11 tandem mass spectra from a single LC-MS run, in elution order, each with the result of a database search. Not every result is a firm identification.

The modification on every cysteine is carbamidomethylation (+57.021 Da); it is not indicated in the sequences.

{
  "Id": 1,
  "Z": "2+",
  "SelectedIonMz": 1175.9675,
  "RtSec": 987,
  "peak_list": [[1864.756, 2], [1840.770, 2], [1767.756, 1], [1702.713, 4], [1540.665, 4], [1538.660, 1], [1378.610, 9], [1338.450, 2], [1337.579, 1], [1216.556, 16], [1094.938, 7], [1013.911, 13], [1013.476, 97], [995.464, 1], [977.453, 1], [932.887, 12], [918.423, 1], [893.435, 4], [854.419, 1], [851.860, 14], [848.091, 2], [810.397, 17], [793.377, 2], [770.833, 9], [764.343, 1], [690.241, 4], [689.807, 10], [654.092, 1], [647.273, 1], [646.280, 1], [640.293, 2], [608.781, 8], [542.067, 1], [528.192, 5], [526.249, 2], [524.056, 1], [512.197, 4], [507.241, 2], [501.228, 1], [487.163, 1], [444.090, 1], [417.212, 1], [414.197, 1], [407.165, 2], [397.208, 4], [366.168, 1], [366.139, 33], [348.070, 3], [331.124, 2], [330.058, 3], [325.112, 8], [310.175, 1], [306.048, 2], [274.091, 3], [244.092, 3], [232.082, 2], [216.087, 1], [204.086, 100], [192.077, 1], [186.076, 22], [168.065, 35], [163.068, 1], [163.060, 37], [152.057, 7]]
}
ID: GINESYK with an N-glycan of about 1541 Da, composition not settled
Probability correct: 0.90
Other candidates: nothing close
Identified fragments: {"HexNAc oxonium": 204.09, "Y1": 1013.48, "HexNAc-2H2O oxonium": 168.07, "HexHexNAc oxonium": 366.14, "HexNAc-H2O oxonium": 186.08, "Y0": 810.40, "Y2": 1216.56, "Y5(2+)": 851.86, "Y3(2+)": 689.81, "Y4(2+)": 770.83, "Y3": 1378.61, "Y2(2+)": 608.78, "Hex2HexNAc oxonium": 528.19, "Y5": 1702.71, "y3": 397.21, "Y4": 1540.67, "internal NE": 244.09, "y5": 640.29, "Y1(2+)": 507.24, "y4": 526.25, "internal NES": 331.12, "b4": 414.20, "y2": 310.18, "b6-H2O": 646.28, "b5": 501.23}

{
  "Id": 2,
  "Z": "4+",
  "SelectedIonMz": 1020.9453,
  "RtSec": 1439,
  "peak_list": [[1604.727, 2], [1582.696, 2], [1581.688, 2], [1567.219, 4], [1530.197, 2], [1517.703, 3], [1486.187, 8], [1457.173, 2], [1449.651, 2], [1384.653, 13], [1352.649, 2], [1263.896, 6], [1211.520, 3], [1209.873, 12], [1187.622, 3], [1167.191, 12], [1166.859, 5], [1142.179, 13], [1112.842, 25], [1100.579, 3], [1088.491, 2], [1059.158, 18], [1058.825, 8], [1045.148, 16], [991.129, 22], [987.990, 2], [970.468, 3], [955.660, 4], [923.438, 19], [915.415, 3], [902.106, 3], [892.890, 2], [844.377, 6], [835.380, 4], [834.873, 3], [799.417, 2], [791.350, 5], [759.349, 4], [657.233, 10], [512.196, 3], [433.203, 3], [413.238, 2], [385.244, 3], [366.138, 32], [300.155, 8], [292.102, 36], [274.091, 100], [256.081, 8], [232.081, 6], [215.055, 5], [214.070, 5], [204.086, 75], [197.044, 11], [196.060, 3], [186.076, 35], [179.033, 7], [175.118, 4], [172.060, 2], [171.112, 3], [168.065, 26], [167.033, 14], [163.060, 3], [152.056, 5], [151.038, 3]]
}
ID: IGEIKEETTVSPPHTSM(+15.99)APAQDEER and O-linked sugar of composition HexNAc2Hex2NeuAc2 (+1312.455 Da), position not fixed by the fragments
Probability correct: 0.90
Other candidates: nothing close
Identified fragments: {"NeuAc-H2O oxonium": 274.09, "HexNAc oxonium": 204.09, "NeuAc oxonium": 292.10, "HexNAc-H2O oxonium": 186.08, "HexHexNAc oxonium": 366.14, "HexNAc-2H2O oxonium": 168.07, "Y1(3+)": 991.13, "Y0(3+)": 923.44, "Y0(2+)": 1384.65, "HexHexNAcNeuAc oxonium": 657.23, "b3": 300.16, "Y1(2+)": 1486.19, "y7": 844.38, "y14(2+)": 791.35, "y1": 175.12, "y14-CH4SO(2+)": 759.35, "y15(2+)+i": 835.38, "b11": 1187.62, "b2": 171.11, "b10": 1100.58, "y14-CH4SO": 1517.70, "y3": 433.20, "y8": 915.42, "y15(2+)": 834.87, "a4": 385.24, "y14+i": 1582.70, "y14": 1581.69, "b7": 799.42, "y15-CH4SO": 1604.73, "b4": 413.24}

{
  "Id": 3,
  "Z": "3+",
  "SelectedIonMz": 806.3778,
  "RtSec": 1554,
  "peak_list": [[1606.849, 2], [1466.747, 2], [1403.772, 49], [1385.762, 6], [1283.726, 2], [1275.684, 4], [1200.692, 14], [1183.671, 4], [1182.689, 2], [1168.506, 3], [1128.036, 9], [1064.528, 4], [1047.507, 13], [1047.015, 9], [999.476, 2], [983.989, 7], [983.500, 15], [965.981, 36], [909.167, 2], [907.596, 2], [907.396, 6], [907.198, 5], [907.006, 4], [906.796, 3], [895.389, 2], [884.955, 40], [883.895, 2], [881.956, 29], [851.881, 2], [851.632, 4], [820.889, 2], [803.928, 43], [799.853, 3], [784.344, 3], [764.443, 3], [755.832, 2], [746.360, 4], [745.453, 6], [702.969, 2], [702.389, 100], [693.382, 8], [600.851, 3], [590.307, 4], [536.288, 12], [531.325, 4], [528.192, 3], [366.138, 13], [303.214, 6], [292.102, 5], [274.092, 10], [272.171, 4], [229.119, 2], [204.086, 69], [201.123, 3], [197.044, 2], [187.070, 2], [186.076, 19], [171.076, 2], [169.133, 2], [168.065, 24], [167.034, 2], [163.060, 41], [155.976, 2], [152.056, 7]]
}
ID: EVNITIIDRK plus an N-glycan near 1216 Da; its composition is open
Probability correct: 0.90
Other candidates: nothing close
Identified fragments: {"Y1(2+)": 702.39, "HexNAc oxonium": 204.09, "Y1": 1403.77, "Y2(2+)": 803.93, "Y3(2+)": 884.96, "Y4(2+)": 965.98, "HexNAc-2H2O oxonium": 168.07, "HexNAc-H2O oxonium": 186.08, "Y0": 1200.69, "HexHexNAc oxonium": 366.14, "Y5(2+)+i": 1047.51, "Y2(3+)": 536.29, "Y5(2+)": 1047.02, "y2": 303.21, "y6": 745.45, "Y3(3+)": 590.31, "y4": 531.33, "a2": 201.12, "Y0(2+)": 600.85, "Hex2HexNAc oxonium": 528.19, "b2": 229.12, "Y2": 1606.85}

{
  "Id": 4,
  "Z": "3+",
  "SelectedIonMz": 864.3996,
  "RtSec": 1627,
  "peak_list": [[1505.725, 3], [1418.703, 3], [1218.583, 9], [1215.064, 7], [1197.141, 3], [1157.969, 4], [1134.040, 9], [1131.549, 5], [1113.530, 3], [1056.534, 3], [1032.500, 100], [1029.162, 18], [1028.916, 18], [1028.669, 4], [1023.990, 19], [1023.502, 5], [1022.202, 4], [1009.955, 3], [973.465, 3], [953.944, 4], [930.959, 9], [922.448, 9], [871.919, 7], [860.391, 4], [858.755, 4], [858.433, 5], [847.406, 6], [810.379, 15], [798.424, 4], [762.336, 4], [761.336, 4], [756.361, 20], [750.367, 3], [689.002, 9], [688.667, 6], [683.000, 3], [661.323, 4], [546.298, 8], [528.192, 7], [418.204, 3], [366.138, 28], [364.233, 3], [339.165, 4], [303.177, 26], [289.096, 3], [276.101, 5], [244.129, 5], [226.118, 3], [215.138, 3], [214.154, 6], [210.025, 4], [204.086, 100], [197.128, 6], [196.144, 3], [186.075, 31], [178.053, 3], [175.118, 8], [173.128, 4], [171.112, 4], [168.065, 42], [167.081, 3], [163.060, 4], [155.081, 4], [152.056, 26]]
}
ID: QIN(+730.26)SSISGNLWDKDQR
Probability correct: 0.90
Other candidates: nothing close
Identified fragments: {"HexNAc oxonium": 204.09, "Y1(2+)": 1032.50, "HexNAc-2H2O oxonium": 168.07, "HexNAc-H2O oxonium": 186.08, "HexHexNAc oxonium": 366.14, "y2": 303.18, "Y2(3+)": 756.36, "y10": 1218.58, "Y1(3+)+i": 689.00, "Y0(2+)": 930.96, "Y2(2+)": 1134.04, "y1": 175.12, "y4": 546.30, "Hex2HexNAc oxonium": 528.19, "Y3(2+)": 1215.06, "a2": 214.15, "Y1(3+)": 688.67, "y6": 847.41, "internal DK": 244.13, "y9": 1131.55, "b3-NH3": 339.17, "y5": 661.32, "y13": 1505.73, "y3": 418.20, "y9-H2O": 1113.53, "y12": 1418.70}

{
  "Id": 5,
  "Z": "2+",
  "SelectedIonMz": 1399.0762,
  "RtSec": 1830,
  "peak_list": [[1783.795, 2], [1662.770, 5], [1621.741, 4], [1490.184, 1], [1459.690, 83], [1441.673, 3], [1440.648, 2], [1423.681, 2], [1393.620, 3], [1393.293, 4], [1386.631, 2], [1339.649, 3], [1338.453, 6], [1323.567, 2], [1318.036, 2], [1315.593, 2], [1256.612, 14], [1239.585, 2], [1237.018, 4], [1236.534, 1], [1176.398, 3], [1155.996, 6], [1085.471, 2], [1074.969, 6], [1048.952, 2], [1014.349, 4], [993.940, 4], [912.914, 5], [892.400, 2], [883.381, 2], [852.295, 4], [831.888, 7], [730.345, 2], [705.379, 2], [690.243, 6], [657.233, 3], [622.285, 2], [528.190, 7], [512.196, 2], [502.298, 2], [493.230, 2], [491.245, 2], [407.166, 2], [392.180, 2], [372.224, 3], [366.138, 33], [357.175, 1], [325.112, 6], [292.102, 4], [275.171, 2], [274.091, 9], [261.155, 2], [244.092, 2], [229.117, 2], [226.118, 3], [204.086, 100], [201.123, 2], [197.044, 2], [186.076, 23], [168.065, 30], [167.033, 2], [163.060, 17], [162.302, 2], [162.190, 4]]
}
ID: DIYTFDGALNK with an N-glycan of about 1541 Da, composition not settled
Probability correct: 0.90
Other candidates: nothing close
Identified fragments: {"HexNAc oxonium": 204.09, "Y1": 1459.69, "HexHexNAc oxonium": 366.14, "HexNAc-2H2O oxonium": 168.07, "HexNAc-H2O oxonium": 186.08, "Y0": 1256.61, "Y2(2+)": 831.89, "Hex2HexNAc oxonium": 528.19, "Y5(2+)": 1074.97, "Y3(2+)": 912.91, "Y2": 1662.77, "Y4(2+)": 993.94, "b2": 229.12, "a2": 201.12, "y5": 502.30, "y2": 261.16, "b8": 883.38, "b3": 392.18, "Y1(2+)": 730.35, "b4": 493.23, "internal DGA": 244.09, "b5-H2O": 622.29, "internal DGAL": 357.18}

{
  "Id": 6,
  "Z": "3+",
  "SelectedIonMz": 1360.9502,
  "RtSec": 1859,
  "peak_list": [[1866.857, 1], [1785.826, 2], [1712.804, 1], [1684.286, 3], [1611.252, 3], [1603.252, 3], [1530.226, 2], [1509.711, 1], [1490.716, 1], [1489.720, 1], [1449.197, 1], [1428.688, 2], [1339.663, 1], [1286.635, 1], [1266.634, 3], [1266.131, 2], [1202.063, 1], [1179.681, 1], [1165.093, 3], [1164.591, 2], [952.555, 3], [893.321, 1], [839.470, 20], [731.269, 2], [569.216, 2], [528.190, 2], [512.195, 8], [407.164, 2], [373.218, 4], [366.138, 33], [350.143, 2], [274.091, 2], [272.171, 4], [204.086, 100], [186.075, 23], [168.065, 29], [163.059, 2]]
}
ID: VINQTTCENLLPQQITPR plus an N-glycan near 1956 Da; its composition is open
Probability correct: 0.90
Other candidates: nothing close
Identified fragments: {"HexNAc oxonium": 204.09, "HexHexNAc oxonium": 366.14, "HexNAc-2H2O oxonium": 168.07, "HexNAc-H2O oxonium": 186.08, "y7": 839.47, "HexHexNAcFuc oxonium": 512.20, "y3": 373.22, "y2": 272.17, "y8": 952.56, "Y1(2+)+i": 1165.09, "Y2(2+)+i": 1266.63, "Hex2HexNAc oxonium": 528.19, "Y1(2+)": 1164.59, "Y2(2+)": 1266.13, "b11": 1286.64, "y10": 1179.68}

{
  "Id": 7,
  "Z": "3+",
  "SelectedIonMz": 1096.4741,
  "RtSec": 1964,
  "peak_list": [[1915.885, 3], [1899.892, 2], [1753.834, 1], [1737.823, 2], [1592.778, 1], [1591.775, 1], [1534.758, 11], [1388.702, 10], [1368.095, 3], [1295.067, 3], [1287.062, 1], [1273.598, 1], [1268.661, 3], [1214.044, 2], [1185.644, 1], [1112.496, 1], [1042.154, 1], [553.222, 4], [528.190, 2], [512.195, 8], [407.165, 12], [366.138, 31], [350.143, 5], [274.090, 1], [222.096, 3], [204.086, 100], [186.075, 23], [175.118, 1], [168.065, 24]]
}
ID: no reliable match

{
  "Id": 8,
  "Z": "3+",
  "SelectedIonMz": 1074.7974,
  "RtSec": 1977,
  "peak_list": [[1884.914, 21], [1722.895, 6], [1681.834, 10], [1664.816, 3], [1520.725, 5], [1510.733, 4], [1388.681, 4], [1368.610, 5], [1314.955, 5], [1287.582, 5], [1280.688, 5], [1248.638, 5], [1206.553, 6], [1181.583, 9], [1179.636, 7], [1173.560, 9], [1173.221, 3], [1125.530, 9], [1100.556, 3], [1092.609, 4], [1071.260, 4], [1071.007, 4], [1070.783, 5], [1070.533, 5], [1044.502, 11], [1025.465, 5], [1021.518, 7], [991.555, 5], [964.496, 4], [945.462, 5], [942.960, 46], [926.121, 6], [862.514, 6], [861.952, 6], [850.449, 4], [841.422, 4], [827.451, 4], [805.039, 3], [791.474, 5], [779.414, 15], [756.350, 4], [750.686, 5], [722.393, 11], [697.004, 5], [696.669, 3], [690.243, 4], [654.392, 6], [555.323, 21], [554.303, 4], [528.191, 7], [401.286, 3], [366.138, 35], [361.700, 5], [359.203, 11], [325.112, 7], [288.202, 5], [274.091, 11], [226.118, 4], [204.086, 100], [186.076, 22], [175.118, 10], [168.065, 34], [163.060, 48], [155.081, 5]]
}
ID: TANDTSTEAYNLLLR, glycosylated (about 1541 Da of glycan, composition uncertain)
Probability correct: 0.90
Other candidates: nothing close
Identified fragments: {"HexNAc oxonium": 204.09, "Y1(2+)": 942.96, "HexHexNAc oxonium": 366.14, "HexNAc-2H2O oxonium": 168.07, "HexNAc-H2O oxonium": 186.08, "Y1": 1884.91, "Y2(2+)": 1044.50, "Y0": 1681.83, "y1": 175.12, "Y3(2+)": 1125.53, "Hex2HexNAc oxonium": 528.19, "y10": 1179.64, "Y4(2+)": 1206.55, "y7": 862.51, "y6": 791.47, "Y2(3+)+i": 697.00, "y8": 991.56, "y2": 288.20, "Y3(3+)": 750.69, "y11": 1280.69, "Y5(2+)": 1287.58, "b2-H2O": 155.08, "y9": 1092.61, "Y0(2+)": 841.42, "Y2(3+)": 696.67, "y3": 401.29}

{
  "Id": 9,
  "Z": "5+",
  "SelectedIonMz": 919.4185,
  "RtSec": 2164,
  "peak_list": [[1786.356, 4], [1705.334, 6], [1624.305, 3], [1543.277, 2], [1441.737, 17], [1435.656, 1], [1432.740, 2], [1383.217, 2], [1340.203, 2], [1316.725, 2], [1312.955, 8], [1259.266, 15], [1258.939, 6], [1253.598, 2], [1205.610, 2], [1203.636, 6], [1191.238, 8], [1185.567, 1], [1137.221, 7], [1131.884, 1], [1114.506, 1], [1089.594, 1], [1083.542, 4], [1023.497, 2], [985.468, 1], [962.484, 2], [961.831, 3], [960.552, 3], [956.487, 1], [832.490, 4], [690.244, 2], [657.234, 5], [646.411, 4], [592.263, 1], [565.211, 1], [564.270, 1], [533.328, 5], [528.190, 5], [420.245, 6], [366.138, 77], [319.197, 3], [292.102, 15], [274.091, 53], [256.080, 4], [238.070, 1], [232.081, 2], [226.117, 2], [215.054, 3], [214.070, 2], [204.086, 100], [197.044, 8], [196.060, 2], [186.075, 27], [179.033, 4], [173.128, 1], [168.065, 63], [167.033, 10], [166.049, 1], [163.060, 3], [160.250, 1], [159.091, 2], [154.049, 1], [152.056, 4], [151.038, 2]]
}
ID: MVSHHN(+1913.68)LTTGATLINEQWLLTTAK
Probability correct: 0.90
Other candidates: nothing close
Identified fragments: {"HexNAc oxonium": 204.09, "HexHexNAc oxonium": 366.14, "HexNAc-2H2O oxonium": 168.07, "NeuAc-H2O oxonium": 274.09, "HexNAc-H2O oxonium": 186.08, "Y1(2+)": 1441.74, "NeuAc oxonium": 292.10, "Y5(3+)": 1191.24, "Y4(3+)": 1137.22, "y4": 420.25, "y10": 1203.64, "Y4(2+)": 1705.33, "HexHexNAcNeuAc oxonium": 657.23, "Hex2HexNAc oxonium": 528.19, "y5": 533.33, "Y5(2+)": 1786.36, "y6": 646.41, "y7": 832.49, "Y3(2+)": 1624.31, "y3": 319.20, "y8": 960.55, "Y2(2+)": 1543.28, "Y0(2+)": 1340.20, "y11": 1316.73, "imm. W": 159.09, "y9": 1089.59, "a5": 564.27, "b5": 592.26}

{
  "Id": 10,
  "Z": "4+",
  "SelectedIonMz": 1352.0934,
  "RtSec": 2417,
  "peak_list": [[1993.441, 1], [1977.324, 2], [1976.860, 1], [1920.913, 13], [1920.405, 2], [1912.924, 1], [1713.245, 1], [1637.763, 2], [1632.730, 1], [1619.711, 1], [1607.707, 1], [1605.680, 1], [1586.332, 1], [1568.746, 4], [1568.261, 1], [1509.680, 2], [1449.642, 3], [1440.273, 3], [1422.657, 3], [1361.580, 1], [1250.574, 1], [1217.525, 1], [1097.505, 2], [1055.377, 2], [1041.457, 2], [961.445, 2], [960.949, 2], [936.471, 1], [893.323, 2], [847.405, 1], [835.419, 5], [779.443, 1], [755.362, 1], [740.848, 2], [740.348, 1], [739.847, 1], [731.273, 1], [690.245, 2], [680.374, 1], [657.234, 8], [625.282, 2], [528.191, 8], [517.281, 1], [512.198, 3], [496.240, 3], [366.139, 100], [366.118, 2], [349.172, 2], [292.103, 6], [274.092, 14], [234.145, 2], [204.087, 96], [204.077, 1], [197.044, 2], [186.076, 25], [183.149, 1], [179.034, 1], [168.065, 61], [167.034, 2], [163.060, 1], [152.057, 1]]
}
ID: ANTSQPGVLQGGAVYLCPWGASPTQCTPIEFDSK with an N-glycan of about 1769 Da, composition not settled
Probability correct: 0.90
Other candidates: nothing close
Identified fragments: {"HexHexNAc oxonium": 366.14, "HexNAc oxonium": 204.09, "HexNAc-2H2O oxonium": 168.07, "HexNAc-H2O oxonium": 186.08, "y17": 1920.91, "Hex2HexNAc oxonium": 528.19, "y7": 835.42, "y12": 1422.66, "HexHexNAcFuc oxonium": 512.20, "y4": 496.24, "y13": 1509.68, "y17(2+)+i": 961.45, "y2": 234.15, "y5": 625.28, "Y1(2+)": 1920.41, "y3": 349.17, "y15": 1637.76, "y17(2+)": 960.95, "y19(2+)": 1097.51, "y8": 936.47, "y15-H2O": 1619.71, "Y1+Fuc(2+)": 1993.44, "b8": 755.36, "y29(2+)": 1568.26}

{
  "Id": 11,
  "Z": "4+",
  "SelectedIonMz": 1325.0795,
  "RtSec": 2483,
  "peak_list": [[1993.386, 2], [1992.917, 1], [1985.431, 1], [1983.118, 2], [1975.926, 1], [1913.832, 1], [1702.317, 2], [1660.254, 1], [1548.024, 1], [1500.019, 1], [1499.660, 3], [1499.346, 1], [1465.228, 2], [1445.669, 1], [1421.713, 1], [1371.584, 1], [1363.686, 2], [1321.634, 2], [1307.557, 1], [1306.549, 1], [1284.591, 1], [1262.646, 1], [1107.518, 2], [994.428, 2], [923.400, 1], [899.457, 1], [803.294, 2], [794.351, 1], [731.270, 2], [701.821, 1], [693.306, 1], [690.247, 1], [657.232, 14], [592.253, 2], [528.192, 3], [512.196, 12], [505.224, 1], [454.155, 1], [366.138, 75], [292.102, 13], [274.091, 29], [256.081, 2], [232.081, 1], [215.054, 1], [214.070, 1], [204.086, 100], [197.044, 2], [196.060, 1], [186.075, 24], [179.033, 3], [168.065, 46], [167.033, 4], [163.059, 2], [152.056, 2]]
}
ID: ADDKFVNVTIVTILAETTSDNEK plus an N-glycan near 2774 Da; its composition is open
Probability correct: 0.90
Other candidates: nothing close
Identified fragments: {"HexNAc oxonium": 204.09, "HexHexNAc oxonium": 366.14, "HexNAc-2H2O oxonium": 168.07, "NeuAc-H2O oxonium": 274.09, "HexNAc-H2O oxonium": 186.08, "HexHexNAcNeuAc oxonium": 657.23, "NeuAc oxonium": 292.10, "HexHexNAcFuc oxonium": 512.20, "Hex2HexNAc oxonium": 528.19, "y9": 994.43, "y10": 1107.52, "Y1(2+)": 1363.69, "Y2(2+)": 1465.23, "y5": 592.25, "y12": 1321.63, "y8": 923.40, "y6": 693.31, "y7": 794.35, "y4": 505.22}

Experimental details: The digestion used trypsin. Spectra were acquired by HCD fragmentation.